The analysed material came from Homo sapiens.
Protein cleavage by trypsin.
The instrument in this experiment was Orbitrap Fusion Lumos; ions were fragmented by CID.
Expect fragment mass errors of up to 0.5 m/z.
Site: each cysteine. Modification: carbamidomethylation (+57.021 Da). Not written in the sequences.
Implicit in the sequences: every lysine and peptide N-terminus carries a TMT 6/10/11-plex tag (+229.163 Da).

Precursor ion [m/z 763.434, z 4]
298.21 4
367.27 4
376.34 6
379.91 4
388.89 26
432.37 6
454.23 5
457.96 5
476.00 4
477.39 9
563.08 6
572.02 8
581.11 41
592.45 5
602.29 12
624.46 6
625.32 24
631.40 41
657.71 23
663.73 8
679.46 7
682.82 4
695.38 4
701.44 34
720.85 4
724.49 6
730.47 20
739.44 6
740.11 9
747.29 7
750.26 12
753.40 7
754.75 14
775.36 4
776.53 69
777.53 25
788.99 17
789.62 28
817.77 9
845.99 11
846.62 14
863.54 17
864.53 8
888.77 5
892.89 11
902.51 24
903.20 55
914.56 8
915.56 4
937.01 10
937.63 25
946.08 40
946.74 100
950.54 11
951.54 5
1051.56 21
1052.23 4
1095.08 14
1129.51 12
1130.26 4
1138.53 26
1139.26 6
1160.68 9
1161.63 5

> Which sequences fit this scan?
  ELLVSQHTVQLVGGLSPLSSPSDTK, 99%

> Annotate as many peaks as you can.
| m/z | ion |
|---|---|
| 376.34 | y1 |
| 477.39 | y2 |
| 592.45 | y3 |
| 679.46 | y4 |
| 776.53 | y5 |
| 388.89 | y5++ |
| 863.54 | y6 |
| 432.37 | y6++ |
| 950.54 | y7 |
| 476.00 | y7++ |
| 1160.68 | y9 |
| 581.11 | y9++ |
| 624.46 | y10++ |
| 739.44 | b11++ |
| 788.99 | b12++ |
| 817.77 | b13++ |
| 845.99 | b14++ |
| 902.51 | b15++ |
| 946.08 | b16++ |
| 1051.56 | b18++ |
| 1095.08 | b19++ |
| 1138.53 | b20++ |
| 454.23 | b2-H2O |
| 753.40 | b5-H2O |
| 937.01 | b16-H2O++ |
| 777.53 | y5 isotope |
| 864.53 | y6 isotope |
| 951.54 | y7 isotope |
| 1161.63 | y9 isotope |

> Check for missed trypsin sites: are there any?
None.